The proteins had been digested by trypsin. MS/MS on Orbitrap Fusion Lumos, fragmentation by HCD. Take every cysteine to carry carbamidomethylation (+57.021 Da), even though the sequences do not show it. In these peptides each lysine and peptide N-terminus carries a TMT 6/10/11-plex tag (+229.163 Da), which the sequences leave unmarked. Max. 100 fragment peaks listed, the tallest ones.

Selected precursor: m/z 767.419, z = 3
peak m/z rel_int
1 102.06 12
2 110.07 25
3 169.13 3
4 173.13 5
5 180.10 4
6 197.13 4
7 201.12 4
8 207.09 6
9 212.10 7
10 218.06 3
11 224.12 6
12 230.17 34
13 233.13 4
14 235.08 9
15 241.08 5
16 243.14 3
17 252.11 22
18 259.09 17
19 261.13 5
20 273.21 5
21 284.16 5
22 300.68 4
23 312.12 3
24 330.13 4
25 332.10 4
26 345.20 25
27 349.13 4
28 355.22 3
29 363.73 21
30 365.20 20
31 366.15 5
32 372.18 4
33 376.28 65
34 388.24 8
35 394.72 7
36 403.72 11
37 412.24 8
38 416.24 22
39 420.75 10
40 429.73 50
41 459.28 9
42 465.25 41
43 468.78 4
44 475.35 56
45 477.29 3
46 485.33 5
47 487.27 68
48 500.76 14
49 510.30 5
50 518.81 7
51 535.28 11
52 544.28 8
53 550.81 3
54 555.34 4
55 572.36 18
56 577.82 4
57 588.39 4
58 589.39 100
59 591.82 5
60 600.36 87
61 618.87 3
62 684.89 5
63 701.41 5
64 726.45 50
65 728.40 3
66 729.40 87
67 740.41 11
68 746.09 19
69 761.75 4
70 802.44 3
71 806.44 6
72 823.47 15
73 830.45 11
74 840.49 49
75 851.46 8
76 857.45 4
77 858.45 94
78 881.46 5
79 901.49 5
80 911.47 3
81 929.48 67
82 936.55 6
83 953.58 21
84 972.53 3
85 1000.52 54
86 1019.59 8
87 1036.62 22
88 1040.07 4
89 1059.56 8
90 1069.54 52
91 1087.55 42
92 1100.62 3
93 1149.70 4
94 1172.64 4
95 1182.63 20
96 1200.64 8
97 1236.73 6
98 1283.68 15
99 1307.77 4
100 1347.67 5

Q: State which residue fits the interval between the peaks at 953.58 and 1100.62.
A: The observed gap, 147.04, agrees with the residue mass of methionine (M) with oxidation, 147.04.

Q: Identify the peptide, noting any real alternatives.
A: DAAIEEAASLM[Oxidation]INHNVK, 99%

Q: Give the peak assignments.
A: 102.06 [imm E]; 110.07 [imm H]; 173.13 [int. SL-CO]; 201.12 [int. SL]; 224.12 [int. NH-CO]; 230.17 [whole tag]; 233.13 [int. LM[Oxidation]-CO]; 241.08 [int. EE-H2O]; 243.14 [int. IE]; 252.11 [int. NH]; 259.09 [int. EE]; 261.13 [int. LM[Oxidation]]; 312.12 [int. EEA-H2O]; 330.13 [int. EEA]; 345.20 [b1]; 355.22 [y4-NH3 2+]; 363.73 [y4 2+]; 366.15 [int. NHN]; 372.18 [int. IEE]; 376.28 [y1]; 388.24 [a2]; 412.24 [y5-NH3 2+]; 416.24 [b2]; 420.75 [y5 2+]; 459.28 [a3]; 468.78 [y6-NH3 2+]; 475.35 [y2]; 477.29 [y6 2+]; 487.27 [b3]; 518.81 [y7-CH4SO 2+]; 550.81 [y7 2+]; 572.36 [y3-NH3]; 589.39 [y3]; 600.36 [b4]; 701.41 [a5]; 726.45 [y4]; 729.40 [b5]; 746.09 [precursor-CH4SO 3+]; 761.75 [precursor-NH3 3+]; 823.47 [y5-NH3]; 830.45 [a6]; 840.49 [y5]; 858.45 [b6]; 901.49 [a7]; 911.47 [b7-H2O]; 929.48 [b7]; 936.55 [y6-NH3]; 953.58 [y6]; 972.53 [a8]; 1000.52 [b8]; 1036.62 [y7-CH4SO]; 1059.56 [a9]; 1069.54 [b9-H2O]; 1087.55 [b9]; 1100.62 [y7]; 1149.70 [y8-CH4SO]; 1172.64 [a10]; 1182.63 [b10-H2O]; 1200.64 [b10]; 1236.73 [y9-CH4SO]; 1283.68 [b11-CH4SO]; 1307.77 [y10-CH4SO]; 1347.67 [b11]

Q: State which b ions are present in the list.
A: b1, b2, b3, b4, b5, b6, b7, b8, b9, b10 and b11.

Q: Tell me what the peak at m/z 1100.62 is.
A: The signal at m/z 1100.62 corresponds to y7, namely the last 7 residues (MINHNVK), charge 1+.

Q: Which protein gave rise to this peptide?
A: Putative signal transduction protein with CBS domains (Dhaf_1032, B8FZL8), residues 107 to 123.